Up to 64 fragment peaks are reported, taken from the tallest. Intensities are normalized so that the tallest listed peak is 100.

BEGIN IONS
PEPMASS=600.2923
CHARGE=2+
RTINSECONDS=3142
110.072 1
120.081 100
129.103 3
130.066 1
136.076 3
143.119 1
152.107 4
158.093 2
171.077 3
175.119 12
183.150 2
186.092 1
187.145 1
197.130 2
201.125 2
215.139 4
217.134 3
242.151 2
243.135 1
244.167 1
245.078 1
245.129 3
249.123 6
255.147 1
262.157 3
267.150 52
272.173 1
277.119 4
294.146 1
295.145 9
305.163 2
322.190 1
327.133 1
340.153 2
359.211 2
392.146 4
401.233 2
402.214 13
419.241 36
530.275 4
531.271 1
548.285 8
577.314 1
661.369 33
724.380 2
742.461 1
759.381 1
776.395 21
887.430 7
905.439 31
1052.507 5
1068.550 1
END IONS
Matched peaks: imm. F = 120.08, y1-NH3 = 158.09, y1 = 175.12, int LE-CO = 215.14, int PF-CO = 217.13, int LE = 243.14, int ED = 245.08, int PF = 245.13, int FE-CO = 249.12, a2 = 267.15, int FE = 277.12, b2 = 295.15, y2-NH3 = 305.16, y2 = 322.19, int FED = 392.15, y3-H2O = 401.23, y3-NH3 = 402.21, y3 = 419.24, y4-H2O = 530.28, y4 = 548.29, y5 = 661.37, y6 = 776.40, y7-H2O = 887.43, y7 = 905.44, y8 = 1052.51
Top hit: FFEDLEPFR
Assignment confidence: 99%
Calculated monoisotopic mass: 1198.5659 Da | Mass error: +3.5 ppm | Backbone bonds with an ion: 8 of 8 | Species: Homo sapiens | Order taken from the database: none

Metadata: The sample derives from Homo sapiens. The technique used to fragment the peptides was HCD.